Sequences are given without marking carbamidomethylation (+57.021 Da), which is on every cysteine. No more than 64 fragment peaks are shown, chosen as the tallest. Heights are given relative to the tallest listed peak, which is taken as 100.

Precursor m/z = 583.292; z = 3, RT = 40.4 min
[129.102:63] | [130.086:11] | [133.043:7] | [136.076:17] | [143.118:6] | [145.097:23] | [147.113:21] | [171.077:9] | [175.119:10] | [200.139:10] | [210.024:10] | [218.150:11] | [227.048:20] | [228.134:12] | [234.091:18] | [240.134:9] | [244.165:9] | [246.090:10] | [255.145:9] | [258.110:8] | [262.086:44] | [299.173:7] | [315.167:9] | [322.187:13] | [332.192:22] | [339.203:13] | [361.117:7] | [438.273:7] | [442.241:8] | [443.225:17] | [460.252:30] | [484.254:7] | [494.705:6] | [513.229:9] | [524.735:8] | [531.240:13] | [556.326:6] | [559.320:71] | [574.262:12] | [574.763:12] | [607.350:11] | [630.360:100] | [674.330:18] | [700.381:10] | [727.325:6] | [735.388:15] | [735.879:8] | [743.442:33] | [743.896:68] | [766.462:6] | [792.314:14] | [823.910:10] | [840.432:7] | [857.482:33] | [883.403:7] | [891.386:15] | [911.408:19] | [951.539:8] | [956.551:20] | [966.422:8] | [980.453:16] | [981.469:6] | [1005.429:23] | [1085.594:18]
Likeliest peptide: TCSGEKEVNLAVQNAK (0.99)
Calculated monoisotopic mass: 1746.8570 Da
Protein match: 4-trimethylaminobutyraldehyde dehydrogenase (ALDH9A1, P49189)
Position in protein: 44-59
Measured neutral mass: 1746.854 Da
Residues the ladder does not order: G4-E5
Assignments: 630.36: y6, 559.32: y5, 743.90: y14^2, 129.10: y1-H2O, 262.09: b2, 743.44: y7, 857.48: y8, 460.25: y4, 1005.43: b9, 332.19: y3, 147.11: y1, 956.55: y9, 1085.59: y10, 234.09: a2, 443.23: y4-NH3, 891.39: b8, 735.39: y14-NH3^2, 792.31: b7, 228.13: NL internal, 218.15: y2, 607.35: y11^2, 130.09: y1-NH3, 823.91: y15^2, 200.14: y2-H2O, 700.38: y13^2, 315.17: y3-NH3, 442.24: y4-H2O, 299.17: NLA internal, 133.04: immonium C(cam), 494.71: b9-NH3^2

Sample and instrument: The sample was obtained from Homo sapiens. Experimental condition: material: lung tissue; clinical group: lung adenocarcinoma tumor; method: nanoLC-MS/MS, Q Exactive Plus, data-dependent, label-free. Fragmentation = HCD.